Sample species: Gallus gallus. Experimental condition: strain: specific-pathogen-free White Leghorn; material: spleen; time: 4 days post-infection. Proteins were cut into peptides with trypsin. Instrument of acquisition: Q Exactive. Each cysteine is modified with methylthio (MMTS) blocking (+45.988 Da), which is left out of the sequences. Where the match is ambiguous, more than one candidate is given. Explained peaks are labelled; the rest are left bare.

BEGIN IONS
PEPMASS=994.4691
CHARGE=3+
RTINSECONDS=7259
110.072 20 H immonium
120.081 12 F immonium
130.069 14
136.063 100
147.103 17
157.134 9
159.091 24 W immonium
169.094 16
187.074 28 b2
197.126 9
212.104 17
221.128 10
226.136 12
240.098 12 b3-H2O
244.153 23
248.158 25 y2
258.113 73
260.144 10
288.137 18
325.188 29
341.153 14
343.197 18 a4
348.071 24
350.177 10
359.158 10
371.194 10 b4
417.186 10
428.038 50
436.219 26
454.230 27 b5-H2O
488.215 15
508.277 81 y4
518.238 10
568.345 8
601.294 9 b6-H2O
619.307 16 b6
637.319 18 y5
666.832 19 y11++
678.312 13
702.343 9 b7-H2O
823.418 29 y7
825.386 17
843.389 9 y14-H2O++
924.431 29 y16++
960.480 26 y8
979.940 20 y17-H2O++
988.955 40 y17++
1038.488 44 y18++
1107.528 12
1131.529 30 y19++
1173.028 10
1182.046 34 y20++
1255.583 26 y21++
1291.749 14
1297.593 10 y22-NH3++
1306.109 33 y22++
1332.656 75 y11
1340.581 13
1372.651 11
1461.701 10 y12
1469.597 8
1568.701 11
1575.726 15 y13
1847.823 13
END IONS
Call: EGAITFTWVEGSQNEPQFHSVEPYTK [99%]
Elemental formula: C135H193N33O44
Monoisotopic mass: 2980.3879 Da
Mass error: -0.8 ppm
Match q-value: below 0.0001
Measured neutral mass: 2980.385 Da